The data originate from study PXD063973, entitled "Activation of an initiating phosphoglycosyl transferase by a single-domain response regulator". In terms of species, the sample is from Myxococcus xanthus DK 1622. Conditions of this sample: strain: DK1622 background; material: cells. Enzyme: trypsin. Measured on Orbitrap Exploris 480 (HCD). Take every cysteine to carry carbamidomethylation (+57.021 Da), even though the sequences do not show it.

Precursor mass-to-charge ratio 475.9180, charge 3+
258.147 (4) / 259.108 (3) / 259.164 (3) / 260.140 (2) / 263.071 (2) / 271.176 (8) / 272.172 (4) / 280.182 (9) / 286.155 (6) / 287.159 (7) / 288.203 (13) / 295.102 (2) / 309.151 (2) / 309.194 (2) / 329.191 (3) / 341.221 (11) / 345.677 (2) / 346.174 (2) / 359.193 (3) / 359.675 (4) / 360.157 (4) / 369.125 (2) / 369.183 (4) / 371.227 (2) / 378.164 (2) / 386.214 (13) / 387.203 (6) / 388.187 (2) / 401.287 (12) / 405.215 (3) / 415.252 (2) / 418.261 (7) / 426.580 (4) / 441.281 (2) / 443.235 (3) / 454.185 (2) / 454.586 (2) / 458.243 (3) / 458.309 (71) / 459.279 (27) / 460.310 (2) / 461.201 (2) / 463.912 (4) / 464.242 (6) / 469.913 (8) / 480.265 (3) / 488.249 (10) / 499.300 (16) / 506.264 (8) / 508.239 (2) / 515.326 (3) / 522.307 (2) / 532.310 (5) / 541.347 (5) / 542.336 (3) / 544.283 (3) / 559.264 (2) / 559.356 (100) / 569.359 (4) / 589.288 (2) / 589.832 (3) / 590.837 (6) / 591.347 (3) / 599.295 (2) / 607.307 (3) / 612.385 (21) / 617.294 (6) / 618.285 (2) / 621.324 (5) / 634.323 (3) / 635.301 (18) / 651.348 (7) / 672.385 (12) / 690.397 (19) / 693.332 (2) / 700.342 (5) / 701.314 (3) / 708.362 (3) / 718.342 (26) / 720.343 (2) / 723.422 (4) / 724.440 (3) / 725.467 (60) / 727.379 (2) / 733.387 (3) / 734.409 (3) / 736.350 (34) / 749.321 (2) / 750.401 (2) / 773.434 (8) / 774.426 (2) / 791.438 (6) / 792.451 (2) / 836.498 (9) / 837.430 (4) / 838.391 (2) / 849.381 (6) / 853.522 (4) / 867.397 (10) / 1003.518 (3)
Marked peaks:
mz,ion
288.203,y2
401.287,y3
458.309,y4
559.356,y5
280.182,y5²⁺
690.397,y6
791.438,y7
258.147,b2
405.215,b3
506.264,b4
635.301,b5
736.350,b6
867.397,b7
271.176,y2-NH3
441.281,y4-NH3
541.347,y5-H2O
542.336,y5-NH3
672.385,y6-H2O
773.434,y7-H2O
774.426,y7-NH3
1003.518,y9-H2O
387.203,b3-H2O
388.187,b3-NH3
488.249,b4-H2O
617.294,b5-H2O
618.285,b5-NH3
309.151,b5-H2O²⁺
718.342,b6-H2O
359.675,b6-H2O²⁺
849.381,b7-H2O
607.307,a5
469.913,prec-H2O³⁺
360.157,int. EFT-H2O
378.164,int. EFT
Best candidate: KEFTETMTGLLR
P(correct): 0.99
Modified residues: none
Monoisotopic mass: 1424.7334 Da
Share of listed intensity explained: 56%
From protein: Organic solvent ABC transporter (MXAN_3745, Q1D5Z6)
Measured neutral mass: 1424.732 Da
Order not shown by the fragments: K1-E2, L11-R12